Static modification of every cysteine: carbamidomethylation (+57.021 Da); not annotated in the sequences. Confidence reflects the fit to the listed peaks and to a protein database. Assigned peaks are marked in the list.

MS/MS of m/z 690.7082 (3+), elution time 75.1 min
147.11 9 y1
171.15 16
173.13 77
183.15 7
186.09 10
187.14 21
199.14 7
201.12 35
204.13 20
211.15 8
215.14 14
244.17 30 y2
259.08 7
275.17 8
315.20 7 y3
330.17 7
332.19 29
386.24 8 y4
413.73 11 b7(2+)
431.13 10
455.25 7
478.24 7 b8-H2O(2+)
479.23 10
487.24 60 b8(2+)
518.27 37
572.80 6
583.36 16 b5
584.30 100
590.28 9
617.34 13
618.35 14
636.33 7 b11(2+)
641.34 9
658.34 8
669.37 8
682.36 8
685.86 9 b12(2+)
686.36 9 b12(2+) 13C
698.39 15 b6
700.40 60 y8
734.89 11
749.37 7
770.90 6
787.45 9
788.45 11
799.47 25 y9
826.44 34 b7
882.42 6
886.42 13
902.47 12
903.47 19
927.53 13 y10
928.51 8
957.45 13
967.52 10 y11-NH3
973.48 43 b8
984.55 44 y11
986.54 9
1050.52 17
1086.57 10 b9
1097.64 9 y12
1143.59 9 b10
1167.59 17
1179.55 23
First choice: RIEALDQM(ox)IGQVGSGIAAPK (prob. 99%)
Theoretical neutral mass: 2069.0939 Da; Error: +4.3 ppm; Share of listed intensity explained: 39%; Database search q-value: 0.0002; From protein: Uncharacterized protein (WBGene00281265, A0A2A6BHI7); Species: Pristionchus pacificus

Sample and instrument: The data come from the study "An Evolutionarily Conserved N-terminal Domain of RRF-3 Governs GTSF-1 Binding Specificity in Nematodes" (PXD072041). Species in the dataset: Caenorhabditis briggsae and Pristionchus pacificus. Recorded for this sample: material: whole animals (gravid adults); genotype: wild type; treatment: IgG control (rabbit IgG); time: adult; extract: immunoprecipitation. Enzyme: trypsin. These are HCD spectra acquired on Q Exactive Plus.